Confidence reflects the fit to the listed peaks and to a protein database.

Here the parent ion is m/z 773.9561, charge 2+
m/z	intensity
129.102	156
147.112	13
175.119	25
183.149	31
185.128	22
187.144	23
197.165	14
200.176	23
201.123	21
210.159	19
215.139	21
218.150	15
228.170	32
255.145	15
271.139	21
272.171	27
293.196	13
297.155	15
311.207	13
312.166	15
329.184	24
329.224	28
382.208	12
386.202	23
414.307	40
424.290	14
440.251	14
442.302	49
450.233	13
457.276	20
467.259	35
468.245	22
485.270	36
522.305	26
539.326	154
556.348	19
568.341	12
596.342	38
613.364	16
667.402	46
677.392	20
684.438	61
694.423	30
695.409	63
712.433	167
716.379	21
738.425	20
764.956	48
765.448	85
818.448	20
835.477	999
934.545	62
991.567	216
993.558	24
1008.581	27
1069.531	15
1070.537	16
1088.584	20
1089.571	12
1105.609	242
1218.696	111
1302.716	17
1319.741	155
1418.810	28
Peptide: KVTLNGVPAQPLGPR - high, 99%
Modifications: none
Formula: C69H119N21O19
Source protein: Intercellular adhesion molecule 1 (ICAM1, P05362)
Taxon: Homo sapiens
Observed mass: 1545.898 Da
Order not fixed by the main ion series: A9-Q10, P11-G13
Peak annotations:
* 175.119 = y1
* 187.144 = internal-TL-CO
* 200.176 = a2
* 201.123 = internal-VT
* 210.159 = b2-H2O
* 215.139 = internal-TL
* 228.170 = b2
* 255.145 = y2-NH3
* 271.139 = internal-NGV
* 272.171 = y2
* 297.155 = internal-PAQ
* 311.207 = b3-H2O
* 312.166 = y3-NH3
* 329.184 = internal-TLN
* 386.202 = internal-TLNG
* 414.307 = a4
* 424.290 = b4-H2O
* 442.302 = b4
* 522.305 = y5-NH3
* 539.326 = y5
* 556.348 = b5
* 596.342 = b6-NH3
* 613.364 = b6
* 684.438 = a7
* 694.423 = b7-H2O
* 695.409 = b7-NH3
* 712.433 = b7
* 738.425 = y7
* 764.956 = precursor-H2O++
* 765.448 = precursor-NH3++
* 818.448 = y8-NH3
* 835.477 = y8
* 934.545 = y9
* 991.567 = y10
* 1008.581 = b10
* 1088.584 = y11-NH3
* 1105.609 = y11
* 1218.696 = y12
* 1302.716 = y13-NH3
* 1319.741 = y13
* 1418.810 = y14

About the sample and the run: The sample analysed here came from Homo sapiens. For these spectra the fragmentation method was HCD.